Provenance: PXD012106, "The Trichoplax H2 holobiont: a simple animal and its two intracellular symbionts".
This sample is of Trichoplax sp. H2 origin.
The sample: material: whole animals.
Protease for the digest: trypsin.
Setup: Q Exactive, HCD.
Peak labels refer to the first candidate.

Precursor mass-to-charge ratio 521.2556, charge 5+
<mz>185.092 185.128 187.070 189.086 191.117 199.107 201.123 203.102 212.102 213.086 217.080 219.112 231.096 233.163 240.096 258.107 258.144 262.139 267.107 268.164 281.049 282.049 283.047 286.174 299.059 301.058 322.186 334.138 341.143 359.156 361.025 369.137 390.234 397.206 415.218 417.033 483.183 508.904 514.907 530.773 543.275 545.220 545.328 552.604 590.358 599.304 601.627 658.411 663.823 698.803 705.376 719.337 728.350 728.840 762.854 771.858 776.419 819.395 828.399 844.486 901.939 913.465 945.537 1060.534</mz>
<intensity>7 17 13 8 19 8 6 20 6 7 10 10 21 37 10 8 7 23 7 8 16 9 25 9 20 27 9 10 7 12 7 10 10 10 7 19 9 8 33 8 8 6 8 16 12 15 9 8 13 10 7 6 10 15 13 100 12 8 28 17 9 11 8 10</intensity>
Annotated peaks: y2 +DK (262.14) | y3 +K (390.23) | y5 +SI (590.36) | y6 +D (705.38) | y7 +A (776.42) | y8 +H (913.47) | y9(2+) +F (530.77) | y10(2+) +H (599.30) | y11(2+) +E (663.82) | y12(2+) +E (728.35) | y13(3+) +S (514.91) | y14(2+) +I (828.40) | y14(3+) (552.60) | y15(2+) +F (901.94) | y15(3+) (601.63) | b2 +AI (185.13) | b3 +T (286.17) | b4 +E (415.22) | b5 +Q (543.28) | b10 (1060.53) | b14(2+) (771.86) | y12-18(2+) (719.34) | b3-18 (268.16) | b4-18 (397.21) | b14-18(2+) (762.85) | int. AD (187.07) | int. SE-28 (189.09) | int. AF-28 (191.12) | int. IS (201.12) | int. TE-28 (203.10) | int. TE-18 (213.09) | int. SE (217.08) | int. AF (219.11) | int. TE (231.10) | int. EQ-18 (240.10) | int. EQ (258.11) | int. EH (267.11) | int. DAF (334.14) | int. TEQ-18 (341.14) | int. TEQ (359.16) | int. SEEH (483.18)
Best match: AITEQADAFISEEHFHADSIKDK
P(correct): 0.99
Close rivals: none
Explained intensity: 66%
Bond coverage: 17 of 22
Source protein: SH3 domain-containing protein (TRIADDRAFT_59818, B3S6I6)
Residues: 746-768
Observed mass: 2601.242 Da